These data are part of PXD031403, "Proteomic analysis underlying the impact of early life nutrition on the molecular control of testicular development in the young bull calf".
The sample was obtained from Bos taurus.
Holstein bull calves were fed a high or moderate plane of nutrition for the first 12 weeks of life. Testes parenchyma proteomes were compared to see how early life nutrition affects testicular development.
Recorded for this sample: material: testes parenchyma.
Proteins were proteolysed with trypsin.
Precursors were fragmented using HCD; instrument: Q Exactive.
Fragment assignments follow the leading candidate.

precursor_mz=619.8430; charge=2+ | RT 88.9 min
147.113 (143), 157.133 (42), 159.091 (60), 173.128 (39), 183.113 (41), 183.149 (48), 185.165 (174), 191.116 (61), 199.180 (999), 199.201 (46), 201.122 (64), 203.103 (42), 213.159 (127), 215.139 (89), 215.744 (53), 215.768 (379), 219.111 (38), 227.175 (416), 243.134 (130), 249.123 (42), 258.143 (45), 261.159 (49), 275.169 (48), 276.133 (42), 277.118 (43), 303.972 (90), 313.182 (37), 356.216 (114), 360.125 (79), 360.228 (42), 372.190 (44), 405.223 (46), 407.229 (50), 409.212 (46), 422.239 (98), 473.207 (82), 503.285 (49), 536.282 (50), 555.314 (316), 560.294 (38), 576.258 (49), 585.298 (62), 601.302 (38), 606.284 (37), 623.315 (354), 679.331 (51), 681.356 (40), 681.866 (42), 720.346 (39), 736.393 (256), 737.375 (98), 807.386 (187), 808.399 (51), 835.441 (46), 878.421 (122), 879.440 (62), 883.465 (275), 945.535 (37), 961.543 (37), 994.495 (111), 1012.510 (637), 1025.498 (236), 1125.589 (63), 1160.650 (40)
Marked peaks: 147.11 (y1) | 275.17 (y2) | 422.24 (y3) | 536.28 (y4) | 623.32 (y5) | 736.39 (y6) | 883.47 (y7) | 1012.51 (y8) | 1125.59 (y9) | 227.18 (b2) | 356.22 (b3) | 503.29 (b4) | 258.14 (y2-NH3) | 606.28 (y5-NH3) | 994.50 (y8-H2O) | 199.18 (a2) | 173.13 (internal-LS-CO) | 183.11 (internal-LS-H2O) | 201.12 (internal-LS) | 215.14 (internal-IE-CO) | 243.13 (internal-IE) | 249.12 (internal-EF-CO) | 261.16 (internal-FL) | 276.13 (internal-FQ) | 277.12 (internal-EF)
ID: LIEFLSNFQK
Certainty: confident
Elemental formula: C59H91N13O16
Explained intensity: 57%
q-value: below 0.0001
Source protein: Calcium binding protein 39 like (CAB39L, F1MMV6)
Location: 331-340
Protein's organism: Bos taurus
Likely co-fragmented peptide: IVFAAGNFWGR (2+), giving 213.16 (b2) | 360.23 (b3) | 679.33 (y5) | 807.39 (y7) | 878.42 (y8) | 1025.50 (y9)